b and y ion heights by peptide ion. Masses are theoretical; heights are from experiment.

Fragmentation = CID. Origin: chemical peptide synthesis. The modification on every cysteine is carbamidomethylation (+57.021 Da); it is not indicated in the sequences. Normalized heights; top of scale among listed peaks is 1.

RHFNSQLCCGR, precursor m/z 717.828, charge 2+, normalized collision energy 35
* 1278.547 (Intensität 1.00) "y10"
* 1260.536 (Intensität 0.22) "b10"
* 1203.515 (Intensität 0.04) "b9"
* 1141.488 (Intensität 0.74) "y9"
* 1043.484 (Intensität 0.26) "b8"
* 994.419 (Intensität 0.43) "y8"
* 883.453 (Intensität 0.43) "b7"
* 880.376 (Intensität 0.22) "y7"
* 793.344 (Intensität 0.09) "y6"
* 770.369 (Intensität 0.26) "b6"
* 665.286 (Intensität 0.17) "y5"
* 642.311 (Intensität 0.13) "b5"
* 639.777 (Intensität 0.52) "y10++"
* 630.772 (Intensität 0.13) "b10++"
* 555.279 (Intensität 0.17) "b4"
* 552.202 (Intensität 0.13) "y4"
* 522.246 (Intensität 0.09) "b8++"
* 442.230 (Intensität 0.09) "b7++"
* 441.236 (Intensität 0.09) "b3"
* 392.171 (Intensität 0.09) "y3"
* 294.167 (Intensität 0.09) "b2"

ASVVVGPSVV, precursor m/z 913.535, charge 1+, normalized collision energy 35
* 842.498 (Intensität 0.07) "y9"
* 796.456 (Intensität 1.00) "b9"
* 755.466 (Intensität 0.03) "y8"
* 697.388 (Intensität 0.22) "b8"
* 656.398 (Intensität 0.14) "y7"
* 610.356 (Intensität 0.03) "b7"
* 557.329 (Intensität 0.51) "y6"
* 513.303 (Intensität 0.04) "b6"
* 458.261 (Intensität 0.39) "y5"
* 456.282 (Intensität 0.07) "b5"
* 401.239 (Intensität 0.21) "y4"
* 357.213 (Intensität 0.03) "b4"

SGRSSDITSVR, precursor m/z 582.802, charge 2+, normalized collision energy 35
* 990.485 (Intensität 0.15) "b10"
* 891.417 (Intensität 0.07) "b9"
* 864.442 (Intensität 0.25) "y8"
* 804.385 (Intensität 0.05) "b8"
* 777.410 (Intensität 0.10) "y7"
* 703.337 (Intensität 0.06) "b7"
* 690.378 (Intensität 0.06) "y6"
* 590.253 (Intensität 0.64) "b6"
* 575.351 (Intensität 1.00) "y5"
* 539.286 (Intensität 0.02) "y10++"
* 510.775 (Intensität 0.03) "y9++"
* 475.226 (Intensität 0.08) "b5"
* 462.267 (Intensität 0.11) "y4"
* 446.212 (Intensität 0.02) "b9++"
* 388.194 (Intensität 0.02) "b4"
* 361.219 (Intensität 0.04) "y3"
* 301.162 (Intensität 0.08) "b3"
* 274.187 (Intensität 0.02) "y2"
* 175.119 (Intensität 0.06) "y1"

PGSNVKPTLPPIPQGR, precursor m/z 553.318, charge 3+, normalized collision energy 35
* 894.504 (Intensität 0.36) "b9"
* 877.525 (Intensität 0.02) "y8"
* 781.420 (Intensität 0.02) "b8"
* 780.946 (Intensität 0.02) "y15++"
* 764.441 (Intensität 0.13) "y7"
* 752.436 (Intensität 0.03) "y14++"
* 708.920 (Intensität 0.02) "y13++"
* 680.373 (Intensität 0.11) "b7"
* 667.389 (Intensität 0.24) "y6"
* 651.898 (Intensität 0.01) "y12++"
* 602.364 (Intensität 0.03) "y11++"
* 601.351 (Intensität 0.13) "b12++"
* 583.320 (Intensität 0.03) "b6"
* 570.336 (Intensität 0.03) "y5"
* 544.809 (Intensität 0.06) "b11++"
* 538.317 (Intensität 0.06) "y10++"
* 496.282 (Intensität 0.08) "b10++"
* 457.252 (Intensität 0.18) "y4"
* 455.225 (Intensität 0.08) "b5"
* 447.756 (Intensität 0.03) "b9++"
* 439.266 (Intensität 0.04) "y8++"
* 382.724 (Intensität 1.00) "y7++"
* 334.198 (Intensität 0.01) "y6++"
* 229.130 (Intensität 0.02) "y4++"

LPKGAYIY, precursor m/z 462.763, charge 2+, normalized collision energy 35
* 811.435 (Intensität 0.09) "y7"
* 743.445 (Intensität 1.00) "b7"
* 714.382 (Intensität 0.05) "y6"
* 630.361 (Intensität 0.23) "b6"
* 586.287 (Intensität 0.01) "y5"
* 406.221 (Intensität 0.19) "y7++"
* 396.261 (Intensität 0.01) "b4"
* 372.226 (Intensität 0.28) "b7++"
* 357.695 (Intensität 0.31) "y6++"
* 339.239 (Intensität 0.02) "b3"
* 315.684 (Intensität 0.07) "b6++"
* 295.165 (Intensität 0.10) "y2"
* 211.144 (Intensität 0.03) "b2"
* 182.081 (Intensität 0.60) "y1"

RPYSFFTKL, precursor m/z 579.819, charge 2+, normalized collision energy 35
* 1027.536 (Intensität 0.08) "b8"
* 1002.529 (Intensität 0.05) "y8"
* 905.477 (Intensität 0.03) "y7"
* 899.441 (Intensität 1.00) "b7"
* 798.393 (Intensität 0.56) "b6"
* 742.413 (Intensität 0.01) "y6"
* 655.381 (Intensität 0.01) "y5"
* 651.325 (Intensität 0.12) "b5"
* 514.272 (Intensität 0.27) "b8++"
* 508.313 (Intensität 0.03) "y4"
* 504.257 (Intensität 0.06) "b4"
* 450.224 (Intensität 0.07) "b7++"
* 417.224 (Intensität 0.04) "b3"
* 399.700 (Intensität 0.03) "b6++"
* 361.245 (Intensität 0.07) "y3"
* 260.197 (Intensität 0.12) "y2"
* 254.161 (Intensität 0.05) "b2"